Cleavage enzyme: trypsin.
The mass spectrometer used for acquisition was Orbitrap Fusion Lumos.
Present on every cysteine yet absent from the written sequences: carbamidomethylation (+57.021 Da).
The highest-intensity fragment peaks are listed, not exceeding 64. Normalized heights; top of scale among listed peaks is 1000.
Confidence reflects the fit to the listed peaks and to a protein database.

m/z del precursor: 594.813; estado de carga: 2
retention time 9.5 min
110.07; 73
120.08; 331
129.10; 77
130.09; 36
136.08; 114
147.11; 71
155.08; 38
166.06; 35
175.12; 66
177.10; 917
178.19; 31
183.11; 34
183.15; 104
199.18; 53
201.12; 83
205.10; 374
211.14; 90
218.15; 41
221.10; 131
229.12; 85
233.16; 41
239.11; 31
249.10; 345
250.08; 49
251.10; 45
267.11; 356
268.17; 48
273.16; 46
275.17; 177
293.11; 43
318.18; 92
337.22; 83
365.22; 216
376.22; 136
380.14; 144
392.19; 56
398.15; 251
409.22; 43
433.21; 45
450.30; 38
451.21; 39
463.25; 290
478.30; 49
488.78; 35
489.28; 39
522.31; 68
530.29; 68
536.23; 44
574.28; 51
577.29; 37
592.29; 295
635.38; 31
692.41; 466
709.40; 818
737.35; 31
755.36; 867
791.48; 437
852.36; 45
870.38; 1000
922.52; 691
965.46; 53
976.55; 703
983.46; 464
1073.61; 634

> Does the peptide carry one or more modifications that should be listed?
None to report.

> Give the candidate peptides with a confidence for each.
EHMVGIIFSR (near certain, 99%)

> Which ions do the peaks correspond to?
y1 +R = 175.12, y3 +FS = 409.22, y5 +II = 635.38, y6 +G = 692.41, y7 +V = 791.48, y8 +M = 922.52, y9²⁺ +H = 530.29, b2 +EH = 267.11, b3 +M = 398.15, y3-NH3 = 392.19, b2-H2O = 249.10, b3-H2O = 380.14, b5-H2O = 536.23, a2 = 239.11, H immonium = 110.07, F immonium = 120.08

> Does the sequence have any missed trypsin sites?
None.

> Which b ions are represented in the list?
b2 and b3.